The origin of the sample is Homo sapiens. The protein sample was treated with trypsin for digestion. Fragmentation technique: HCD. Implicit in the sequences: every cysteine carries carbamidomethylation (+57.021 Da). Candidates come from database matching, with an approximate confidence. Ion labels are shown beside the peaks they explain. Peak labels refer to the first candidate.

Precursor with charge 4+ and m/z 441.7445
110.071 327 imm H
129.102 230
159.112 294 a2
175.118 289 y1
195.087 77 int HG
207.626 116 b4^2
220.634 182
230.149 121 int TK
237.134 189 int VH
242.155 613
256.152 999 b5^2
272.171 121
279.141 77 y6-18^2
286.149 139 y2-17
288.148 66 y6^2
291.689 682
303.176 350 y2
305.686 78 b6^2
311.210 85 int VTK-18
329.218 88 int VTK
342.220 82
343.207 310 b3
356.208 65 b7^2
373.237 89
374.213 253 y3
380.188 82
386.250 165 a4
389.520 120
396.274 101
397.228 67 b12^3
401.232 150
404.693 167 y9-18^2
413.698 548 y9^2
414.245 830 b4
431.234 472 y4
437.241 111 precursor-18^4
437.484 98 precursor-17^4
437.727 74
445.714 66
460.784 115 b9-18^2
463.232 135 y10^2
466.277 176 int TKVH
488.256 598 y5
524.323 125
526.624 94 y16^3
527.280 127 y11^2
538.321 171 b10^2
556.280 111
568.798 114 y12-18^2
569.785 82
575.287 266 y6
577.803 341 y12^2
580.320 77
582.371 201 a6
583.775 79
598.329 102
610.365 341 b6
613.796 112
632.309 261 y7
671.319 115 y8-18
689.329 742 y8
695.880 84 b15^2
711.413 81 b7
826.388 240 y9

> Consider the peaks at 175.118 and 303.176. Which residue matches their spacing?
The two peaks differ by 128.058; this matches glutamine (Q), residue mass 128.059.

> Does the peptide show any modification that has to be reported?
No, none to report.

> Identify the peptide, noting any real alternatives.
SVRAPVTKVHGGSGGAQR [almost certain, 99%]

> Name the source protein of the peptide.
PDZ and LIM domain protein 3 (PDLIM3, Q53GG5), residues 273 to 290.

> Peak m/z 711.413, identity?
m/z 711.413: b7, the first 7 residues (SVRAPVT), charge 1+.

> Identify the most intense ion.
It is b5^2 at m/z 256.152: the first 5 residues (SVRAP), charge 2+.

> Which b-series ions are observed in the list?
b3, b4, b5, b6, b7, b10, b12 and b15.